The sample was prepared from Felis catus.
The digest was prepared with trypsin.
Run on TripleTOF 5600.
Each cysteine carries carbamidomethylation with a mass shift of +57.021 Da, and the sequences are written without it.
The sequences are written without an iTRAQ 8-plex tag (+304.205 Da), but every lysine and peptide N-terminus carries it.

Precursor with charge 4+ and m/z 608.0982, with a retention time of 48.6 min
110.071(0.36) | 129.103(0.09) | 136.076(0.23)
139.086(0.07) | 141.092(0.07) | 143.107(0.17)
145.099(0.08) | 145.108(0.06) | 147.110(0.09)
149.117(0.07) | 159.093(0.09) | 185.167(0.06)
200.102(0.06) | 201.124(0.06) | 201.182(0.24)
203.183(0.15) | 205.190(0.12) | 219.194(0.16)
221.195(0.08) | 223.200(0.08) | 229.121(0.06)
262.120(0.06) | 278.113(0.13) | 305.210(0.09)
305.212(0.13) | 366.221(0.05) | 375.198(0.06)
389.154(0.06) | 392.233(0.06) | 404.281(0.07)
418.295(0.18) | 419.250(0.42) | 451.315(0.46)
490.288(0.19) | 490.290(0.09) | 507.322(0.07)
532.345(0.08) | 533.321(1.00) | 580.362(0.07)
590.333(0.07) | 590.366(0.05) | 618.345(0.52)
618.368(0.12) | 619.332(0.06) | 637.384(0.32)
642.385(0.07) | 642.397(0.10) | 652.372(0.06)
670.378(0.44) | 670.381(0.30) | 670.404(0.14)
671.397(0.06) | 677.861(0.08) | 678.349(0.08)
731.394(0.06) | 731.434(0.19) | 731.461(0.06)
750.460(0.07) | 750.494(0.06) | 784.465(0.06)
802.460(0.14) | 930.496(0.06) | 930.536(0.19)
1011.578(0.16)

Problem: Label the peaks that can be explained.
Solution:
m/z 451.315: y1 +K
m/z 580.362: y2 +E
m/z 637.384: y3 +G
m/z 750.460: y4 +I
m/z 419.250: b1 +N
m/z 490.290: b2 +A
m/z 618.345: b3 +Q
m/z 731.434: b4 +L
m/z 802.460: b5 +A
m/z 930.536: b6 +Q
m/z 784.465: b5-H2O
m/z 590.366: a3
m/z 375.198: int. NFI
m/z 136.076: Imm-Y
m/z 305.210: tag ion

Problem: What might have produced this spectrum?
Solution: NAQLAQYNFILVIGEK, 0.90

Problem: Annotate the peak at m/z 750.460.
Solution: m/z 750.460 = y4; the last 4 residues (IGEK), charge 1+.

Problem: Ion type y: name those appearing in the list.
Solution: y1, y2, y3 and y4.

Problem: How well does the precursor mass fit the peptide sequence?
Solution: Against the calculated m/z of 608.1058, the error is -12.4 ppm.